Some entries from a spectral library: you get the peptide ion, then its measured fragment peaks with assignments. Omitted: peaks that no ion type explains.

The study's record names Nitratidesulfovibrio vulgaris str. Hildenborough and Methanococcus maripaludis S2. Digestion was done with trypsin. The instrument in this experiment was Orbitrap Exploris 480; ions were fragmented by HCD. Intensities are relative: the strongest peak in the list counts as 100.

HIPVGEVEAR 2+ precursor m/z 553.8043
110.072 9 imm H
175.120 2 y(1)
223.156 49 a(2)
246.157 3 y(2)
251.151 33 b(2)
428.732 3 y(8)^2
474.268 1 y(4)
660.333 3 y(6)
759.401 1 y(7)
838.449 1 y(8)-H2O
839.433 3 y(8)-NH3
856.456 100 y(8)
969.534 2 y(9)
Estimated confidence: 0.99

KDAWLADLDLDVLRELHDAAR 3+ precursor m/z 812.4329
110.072 14 imm H
159.093 12 imm W
175.120 14 y(1)
201.124 28 internal-DL-CO
216.136 9 a(2)
226.120 10 b(2)-H2O
229.121 10 internal-DL
244.131 16 b(2)
315.167 13 b(3)
317.195 25 y(3)
473.253 11 a(4)
501.248 12 b(4)
586.340 12 a(5)
590.337 26 y(10)^2
614.332 11 b(5)
704.394 32 y(12)^2
761.906 9 y(13)^2
806.760 33 precursor-NH3^3
818.448 36 y(14)^2
875.965 41 y(15)^2
911.483 100 y(16)^2
968.024 92 y(17)^2
1060.051 8 b(18)^2
1061.065 40 y(18)^2
1096.587 45 y(19)^2
1154.100 46 y(20)^2
1337.682 10 b(12)-H2O
Estimated confidence: 0.99

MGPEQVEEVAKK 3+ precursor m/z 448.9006
101.071 6 imm Q
102.055 38 imm E
104.053 100 imm M
127.087 19 internal-GP-CO
129.102 37 y(1)-H2O
130.087 9 y(1)-NH3
147.113 20 y(1)
155.082 20 internal-GP
161.075 11 a(2)
189.070 17 b(2)
199.108 9 internal-PE-CO
200.140 18 internal-AK
227.102 17 internal-PE
257.199 5 y(2)-H2O
275.208 17 y(2)
278.677 10 y(5)-H2O^2
284.125 17 internal-GPE
343.200 15 y(6)-H2O^2
346.245 31 y(3)
355.162 28 internal-PEQ
358.162 8 internal-VEE
386.212 28 y(10)^3
412.184 15 internal-GPEQ
415.168 12 b(4)
445.316 28 y(4)
454.232 7 internal-PEQV
456.765 8 y(8)-H2O^2
521.281 14 y(9)-H2O^2
526.199 10 b(5)-NH3
530.286 5 y(9)^2
543.224 30 b(5)
556.345 11 y(5)-H2O
574.357 53 y(5)
578.815 53 y(10)^2
598.317 5 y(11)-H2O^2
598.817 11 y(11)-NH3^2
607.327 89 y(11)^2
625.270 6 b(6)-NH3
642.290 13 b(6)
685.391 16 y(6)-H2O
703.400 64 y(6)
802.467 30 y(7)
912.516 7 y(8)-H2O
913.501 11 y(8)-NH3
930.522 21 y(8)
1059.573 16 y(9)
Estimated confidence: 0.99

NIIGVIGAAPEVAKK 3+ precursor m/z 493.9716
129.103 15 y(1)-H2O
130.087 3 y(1)-NH3
147.113 5 y(1)
157.099 4 internal-GV
171.113 13 internal-IG
200.140 100 a(2)
227.104 5 internal-PE
228.135 30 b(2)
242.152 5 internal-IGA
270.182 26 internal-IGV
275.210 4 y(2)
313.189 3 internal-IGAA
326.171 5 internal-PEV
327.206 5 y(6)-H2O^2
336.209 17 y(6)^2
341.219 5 b(3)
346.245 6 y(3)
383.266 3 internal-IIGV
397.211 6 internal-APEV
398.243 8 b(4)
435.757 9 y(9)^2
445.315 5 y(4)
492.299 21 y(10)^2
497.307 4 b(5)
525.306 5 internal-PEVAK
570.344 9 y(12)^2
574.362 4 y(5)
626.887 9 y(13)^2
650.388 4 b(7)-NH3
671.413 50 y(6)
742.448 22 y(7)
813.485 15 y(8)
870.508 81 y(9)
983.593 25 y(10)
1139.677 3 y(12)
Estimated confidence: 0.99